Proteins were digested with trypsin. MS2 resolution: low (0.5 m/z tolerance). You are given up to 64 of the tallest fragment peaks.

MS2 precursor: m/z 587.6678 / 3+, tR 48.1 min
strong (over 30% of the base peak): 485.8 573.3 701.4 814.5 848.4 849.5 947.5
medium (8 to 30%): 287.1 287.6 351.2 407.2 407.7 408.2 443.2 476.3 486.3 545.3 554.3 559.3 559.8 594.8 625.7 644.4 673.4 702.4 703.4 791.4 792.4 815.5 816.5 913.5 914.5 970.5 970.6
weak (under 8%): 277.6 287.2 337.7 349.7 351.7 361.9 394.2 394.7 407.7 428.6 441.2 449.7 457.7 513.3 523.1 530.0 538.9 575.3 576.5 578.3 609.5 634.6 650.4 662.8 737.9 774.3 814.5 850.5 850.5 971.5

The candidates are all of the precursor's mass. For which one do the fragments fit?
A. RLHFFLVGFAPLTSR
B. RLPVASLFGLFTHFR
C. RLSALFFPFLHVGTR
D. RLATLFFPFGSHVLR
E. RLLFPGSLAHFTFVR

A, RLHFFLVGFAPLTSR. How many b and y ions match? 20 for A, 3 for B, 2 for C, 7 for D and 3 for E.

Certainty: 99%
Identified fragments: 573.3: y(5); 814.5: b(6); 848.4: y(8); 701.4: b(5); 947.5: y(9); 485.8: b(8)^2; 791.4: y(7); 407.2: b(3); 407.7: b(6)^2; 554.3: b(4); 702.4: b(5) isotope; 476.3: y(4); 351.2: b(5)^2; 644.4: y(6); 594.8: b(10)^2; 792.4: y(7) isotope; 559.3: b(9)^2; 913.5: b(7); 970.5: b(8); 287.1: y(5)^2; 673.4: a(5); 277.6: b(4)^2